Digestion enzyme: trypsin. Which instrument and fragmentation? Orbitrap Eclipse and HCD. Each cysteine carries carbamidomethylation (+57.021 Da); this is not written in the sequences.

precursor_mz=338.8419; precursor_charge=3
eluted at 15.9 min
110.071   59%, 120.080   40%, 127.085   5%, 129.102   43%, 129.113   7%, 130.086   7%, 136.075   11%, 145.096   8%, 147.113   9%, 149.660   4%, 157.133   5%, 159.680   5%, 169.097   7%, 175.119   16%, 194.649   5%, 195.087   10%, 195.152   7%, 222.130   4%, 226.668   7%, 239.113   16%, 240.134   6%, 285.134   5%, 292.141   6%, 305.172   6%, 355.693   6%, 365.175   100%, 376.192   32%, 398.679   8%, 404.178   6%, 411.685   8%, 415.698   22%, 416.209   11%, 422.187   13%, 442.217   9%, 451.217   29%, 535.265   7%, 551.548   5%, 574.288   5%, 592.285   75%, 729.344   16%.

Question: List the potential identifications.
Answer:
1) IATHGLCSR (0.99)

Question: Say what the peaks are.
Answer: y6++ (365.175), y5 (592.285), imm(H) (110.071), y8++ (451.217), y7++ (415.698), y1 (175.119), internal TH (239.113), y6 (729.344), internal HG (195.087), y8-H2O++ (442.217), imm(R) (129.113), y4 (535.265), a2 (157.133)

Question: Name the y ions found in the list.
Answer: y1, y4, y5, y6, y7 and y8.

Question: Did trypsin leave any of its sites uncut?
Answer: None were missed.

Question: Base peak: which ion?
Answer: m/z: 365.175 | Ion: y6++ | Description: the last 6 residues (HGLCSR), charge 2+

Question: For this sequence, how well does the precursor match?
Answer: Expected m/z 338.8432; deviation -3.7 ppm.